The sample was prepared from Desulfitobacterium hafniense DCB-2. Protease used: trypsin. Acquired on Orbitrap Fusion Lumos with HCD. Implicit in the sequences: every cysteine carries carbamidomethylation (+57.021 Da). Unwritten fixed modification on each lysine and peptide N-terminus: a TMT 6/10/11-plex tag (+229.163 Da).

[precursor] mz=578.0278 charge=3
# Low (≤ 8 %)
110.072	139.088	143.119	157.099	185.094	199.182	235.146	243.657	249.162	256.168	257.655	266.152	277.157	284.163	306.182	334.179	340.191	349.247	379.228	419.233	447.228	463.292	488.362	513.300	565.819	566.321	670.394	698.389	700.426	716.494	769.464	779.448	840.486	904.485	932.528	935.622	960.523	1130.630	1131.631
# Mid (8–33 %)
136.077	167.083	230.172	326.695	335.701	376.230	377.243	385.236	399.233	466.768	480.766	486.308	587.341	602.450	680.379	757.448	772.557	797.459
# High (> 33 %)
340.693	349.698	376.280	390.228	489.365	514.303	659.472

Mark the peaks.
376.280  y1 +K
489.365  y2 +I
602.450  y3 +I
659.472  y4 +G
772.557  y5 +L
935.622  y6 +Y
377.243  b1 +F
514.303  b2 +H
257.655  b2 2+
306.182  b3 2+ +P
698.389  b4 +S
349.698  b4 2+
797.459  b5 +V
399.233  b5 2+
960.523  b6 +Y
480.766  b6 2+
1130.630  b8 +LG
565.819  b8 2+
680.379  b4-H2O
340.693  b4-H2O 2+
779.448  b5-H2O
390.228  b5-H2O 2+
349.247  a1
486.308  a2
670.394  a4
769.464  a5
932.528  a6
157.099  int(PS-CO)
167.083  int(PS-H2O)
185.094  int(PS)
249.162  int(YL-CO)
266.152  int(PSV-H2O)
277.157  int(YL)
284.163  int(PSV)
334.179  int(YLG)
447.228  int(PSVY)
110.072  immonium H
136.077  immonium Y
230.172  whole tag
566.321  b8 2+ 13C
1131.631  b8 13C

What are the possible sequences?
FHPSVYLGIIK (confident)
Likely also present: AGGTALGM(+15.99)INLLK/3 at m/z 578.36, with b5 587.341, b6 700.426, y4 716.494, b7 757.448, b8 904.485